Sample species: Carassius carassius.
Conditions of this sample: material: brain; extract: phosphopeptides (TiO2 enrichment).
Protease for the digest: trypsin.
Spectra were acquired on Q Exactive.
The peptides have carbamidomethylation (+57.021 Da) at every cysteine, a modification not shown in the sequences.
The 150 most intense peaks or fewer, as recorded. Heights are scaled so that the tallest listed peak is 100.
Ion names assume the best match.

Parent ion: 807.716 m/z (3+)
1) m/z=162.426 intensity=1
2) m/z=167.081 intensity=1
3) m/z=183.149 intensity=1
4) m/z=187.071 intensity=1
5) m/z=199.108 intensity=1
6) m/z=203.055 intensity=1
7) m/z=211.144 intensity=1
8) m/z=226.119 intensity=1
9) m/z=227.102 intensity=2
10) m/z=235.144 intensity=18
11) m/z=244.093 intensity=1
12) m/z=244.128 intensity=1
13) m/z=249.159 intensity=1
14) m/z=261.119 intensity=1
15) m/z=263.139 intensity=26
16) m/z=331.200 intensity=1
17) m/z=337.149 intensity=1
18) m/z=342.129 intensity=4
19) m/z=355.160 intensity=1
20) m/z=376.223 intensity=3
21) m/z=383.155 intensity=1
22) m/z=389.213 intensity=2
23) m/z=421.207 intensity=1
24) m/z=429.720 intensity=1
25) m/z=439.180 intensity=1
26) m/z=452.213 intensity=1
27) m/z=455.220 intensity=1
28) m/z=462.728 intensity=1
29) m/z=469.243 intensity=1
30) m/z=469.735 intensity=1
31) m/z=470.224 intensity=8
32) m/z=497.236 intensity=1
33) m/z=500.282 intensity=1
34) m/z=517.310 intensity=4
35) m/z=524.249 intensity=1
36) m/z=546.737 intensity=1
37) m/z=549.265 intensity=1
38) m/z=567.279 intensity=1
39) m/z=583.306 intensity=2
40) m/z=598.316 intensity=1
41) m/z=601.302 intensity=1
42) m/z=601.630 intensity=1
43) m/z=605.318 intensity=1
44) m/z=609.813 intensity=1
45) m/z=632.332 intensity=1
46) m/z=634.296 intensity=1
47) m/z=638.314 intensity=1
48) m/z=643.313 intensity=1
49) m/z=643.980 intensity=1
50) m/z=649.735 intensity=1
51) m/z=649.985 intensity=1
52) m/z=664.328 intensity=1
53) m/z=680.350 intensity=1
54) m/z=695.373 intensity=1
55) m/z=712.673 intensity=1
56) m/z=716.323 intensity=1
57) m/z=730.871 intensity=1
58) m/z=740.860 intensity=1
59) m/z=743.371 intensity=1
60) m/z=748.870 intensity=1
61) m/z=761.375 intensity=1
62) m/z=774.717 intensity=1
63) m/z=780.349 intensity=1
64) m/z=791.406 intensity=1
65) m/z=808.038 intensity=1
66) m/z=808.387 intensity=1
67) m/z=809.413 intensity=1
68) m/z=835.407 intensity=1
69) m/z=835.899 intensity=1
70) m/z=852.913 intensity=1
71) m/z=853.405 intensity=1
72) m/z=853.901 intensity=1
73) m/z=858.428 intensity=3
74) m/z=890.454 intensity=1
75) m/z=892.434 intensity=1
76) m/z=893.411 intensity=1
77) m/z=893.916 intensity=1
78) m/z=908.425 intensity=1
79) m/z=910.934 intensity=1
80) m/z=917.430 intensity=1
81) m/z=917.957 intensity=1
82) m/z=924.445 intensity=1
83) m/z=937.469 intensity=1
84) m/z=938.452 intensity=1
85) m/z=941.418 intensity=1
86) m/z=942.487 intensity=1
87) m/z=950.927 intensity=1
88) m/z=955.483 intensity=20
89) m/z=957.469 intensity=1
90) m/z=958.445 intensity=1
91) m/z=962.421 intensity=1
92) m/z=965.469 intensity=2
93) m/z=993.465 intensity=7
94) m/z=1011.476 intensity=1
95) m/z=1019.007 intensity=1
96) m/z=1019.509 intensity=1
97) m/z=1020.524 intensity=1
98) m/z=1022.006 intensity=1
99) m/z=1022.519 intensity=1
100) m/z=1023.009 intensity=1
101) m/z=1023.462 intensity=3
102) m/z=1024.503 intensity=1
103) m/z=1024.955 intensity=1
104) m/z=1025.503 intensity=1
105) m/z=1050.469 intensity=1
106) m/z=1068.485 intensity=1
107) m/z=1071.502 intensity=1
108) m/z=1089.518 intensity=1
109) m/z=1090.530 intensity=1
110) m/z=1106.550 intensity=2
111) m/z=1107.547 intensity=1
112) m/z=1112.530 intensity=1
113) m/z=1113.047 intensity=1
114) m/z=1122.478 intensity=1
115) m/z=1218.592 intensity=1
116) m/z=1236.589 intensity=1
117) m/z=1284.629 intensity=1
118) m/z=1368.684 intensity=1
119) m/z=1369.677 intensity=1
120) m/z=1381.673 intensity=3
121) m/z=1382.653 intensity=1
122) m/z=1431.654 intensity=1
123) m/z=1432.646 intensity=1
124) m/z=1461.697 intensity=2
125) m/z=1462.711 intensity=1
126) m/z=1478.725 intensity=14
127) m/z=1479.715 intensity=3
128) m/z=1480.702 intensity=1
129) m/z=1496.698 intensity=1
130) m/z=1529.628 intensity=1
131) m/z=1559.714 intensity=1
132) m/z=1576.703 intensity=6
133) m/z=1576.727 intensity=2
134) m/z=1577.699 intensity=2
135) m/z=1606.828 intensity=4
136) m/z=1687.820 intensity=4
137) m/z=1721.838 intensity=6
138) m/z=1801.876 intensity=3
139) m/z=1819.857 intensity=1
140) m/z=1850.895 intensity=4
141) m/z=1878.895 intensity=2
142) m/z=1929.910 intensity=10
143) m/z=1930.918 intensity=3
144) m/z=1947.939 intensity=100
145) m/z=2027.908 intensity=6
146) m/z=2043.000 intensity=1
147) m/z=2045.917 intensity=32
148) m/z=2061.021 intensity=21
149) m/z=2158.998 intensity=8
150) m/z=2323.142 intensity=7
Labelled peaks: 261.119 (y2 +NQ), 389.213 (y3 +K), 517.310 (y4 +K), 632.332 (y5 +D), 761.375 (y6 +E), 858.428 (y7 +P), 429.720 (y7 2+), 955.483 (y8 +P), 1122.478 (y9 +S[Phospho]), 1576.703 (y13), 2045.917 (y17), 1023.462 (y17 2+), 2158.998 (y18 +L), 263.139 (b2 +VY), 376.223 (b3 +L), 942.487 (b8), 244.093 (y2-NH3), 500.282 (y4-NH3), 743.371 (y6-H2O), 421.207 (y7-NH3 2+), 937.469 (y8-H2O), 938.452 (y8-NH3), 469.243 (y8-H2O 2+), 469.735 (y8-NH3 2+), 1024.503 (y9-H3PO4), 1284.629 (y11-H3PO4), 1381.673 (y12-H3PO4), 1478.725 (y13-H3PO4), 780.349 (y13-NH3 2+), 1606.828 (y14-H3PO4), 1721.838 (y15-H3PO4), 1850.895 (y16-H3PO4), 1947.939 (y17-H3PO4), 2027.908 (y17-H2O), 2061.021 (y18-H3PO4), 1368.684 (b12-H3PO4), 235.144 (a2), 183.149 (internal-LP-CO), 199.108 (internal-PE-CO), 211.144 (internal-LP), 227.102 (internal-PE), 244.128 (internal-DK), 342.129 (internal-PED), 439.180 (internal-PPED), 470.224 (internal-PEDK), 567.279 (internal-PEDKP), 598.316 (internal-PEDKK), 664.328 (internal-PEDKPP), 695.373 (internal-PPEDKK), 1025.503 (y9-H3PO4 13C), 1369.677 (b12-H3PO4 13C), 1577.699 (y13 13C)
Call: VYLPEDKPPPYS[Phospho]PPEDKKNQ, probability 0.99
Calculated mass: 2420.1301 Da
Share of listed intensity explained: 77%
Bonds covered: 12 of 19
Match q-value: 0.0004
Order not fixed by the main ion series: V1-Y2, P4-K7, P9-Y11, N19-Q20